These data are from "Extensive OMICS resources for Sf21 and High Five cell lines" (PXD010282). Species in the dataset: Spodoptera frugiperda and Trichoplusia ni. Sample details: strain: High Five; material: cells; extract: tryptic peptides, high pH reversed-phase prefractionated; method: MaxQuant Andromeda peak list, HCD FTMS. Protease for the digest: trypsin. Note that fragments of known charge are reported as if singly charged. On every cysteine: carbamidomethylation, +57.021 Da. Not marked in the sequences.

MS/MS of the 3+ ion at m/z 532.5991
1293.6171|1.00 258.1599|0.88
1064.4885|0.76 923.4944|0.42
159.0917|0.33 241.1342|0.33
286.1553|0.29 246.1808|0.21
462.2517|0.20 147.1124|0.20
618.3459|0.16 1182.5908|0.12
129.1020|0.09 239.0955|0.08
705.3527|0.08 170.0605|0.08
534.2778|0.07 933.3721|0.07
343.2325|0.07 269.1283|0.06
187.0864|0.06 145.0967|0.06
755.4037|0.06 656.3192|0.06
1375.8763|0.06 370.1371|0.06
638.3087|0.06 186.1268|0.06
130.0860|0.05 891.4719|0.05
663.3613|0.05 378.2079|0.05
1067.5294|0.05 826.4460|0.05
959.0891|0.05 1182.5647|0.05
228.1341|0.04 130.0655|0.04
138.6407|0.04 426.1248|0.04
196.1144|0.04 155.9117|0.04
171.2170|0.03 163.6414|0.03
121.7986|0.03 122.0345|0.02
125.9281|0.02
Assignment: WVQDGSPAHSSTPVK, probability 99%
Molecular formula: C70H106N20O23
Monoisotopic mass: 1594.7740 Da
Intensity explained: 64%
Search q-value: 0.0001
Precursor neutral mass: 1594.775 Da
Residues whose order the peaks leave open: G5-S6, S10-T12
Ion assignments:
129.1020  y1-H2O
130.0860  y1-NH3
147.1124  y1
159.0917  imm. W
228.1341  int. VQ
246.1808  y2
258.1599  a2
286.1553  b2
343.2325  y3
378.2079  y7++
462.2517  y9++
534.2778  y11++
618.3459  y6
705.3527  y14++
755.4037  y7
826.4460  y8
923.4944  y9
1182.5647  y12
1293.6171  y13-NH3